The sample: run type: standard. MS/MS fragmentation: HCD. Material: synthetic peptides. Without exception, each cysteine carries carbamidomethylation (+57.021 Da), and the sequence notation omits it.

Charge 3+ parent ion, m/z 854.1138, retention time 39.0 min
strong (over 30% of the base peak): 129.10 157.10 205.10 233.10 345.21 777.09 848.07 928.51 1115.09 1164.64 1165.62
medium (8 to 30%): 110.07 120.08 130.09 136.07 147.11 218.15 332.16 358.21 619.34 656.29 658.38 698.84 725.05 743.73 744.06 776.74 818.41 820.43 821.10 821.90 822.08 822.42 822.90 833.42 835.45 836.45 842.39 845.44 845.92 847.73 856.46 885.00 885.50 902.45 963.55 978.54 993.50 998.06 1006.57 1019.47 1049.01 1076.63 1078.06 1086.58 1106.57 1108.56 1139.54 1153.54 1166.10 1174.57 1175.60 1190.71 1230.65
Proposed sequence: TMVGCGVSGHSQGLIIKTEFLPTK, probability 90%
Theoretical neutral mass: 2559.3189 Da | Mass error: +0.3 ppm | Explained intensity: 55% | Neutral mass: 2559.320 Da | Order not fixed by the main ion series: G6-V7, G9-I15, K17-L21, P22-T23
Matched peaks: 233.10 = b_2+ | 205.10 = a_2+ | 345.21 = y_3+ | 1115.09 = y_21++ | 157.10 = internal VG | 928.51 = y_17++ | 129.10 = y_1-H2O+ | 1006.57 = y_19++ | 147.11 = y_1+ | 744.06 = y_21+++ 13C | 963.55 = y_8+ | 332.16 = b_3+ | 1076.63 = y_9+ | 885.50 = y_16++ 13C | 130.09 = y_1-NH3+ | 110.07 = immonium H | 1086.58 = y_20++ | 885.00 = y_16++ | 1106.57 = y_21-NH3++ | 743.73 = y_21+++ | 120.08 = immonium F | 1108.56 = b_21++ | 820.43 = y_23+++ | 1078.06 = y_20-NH3++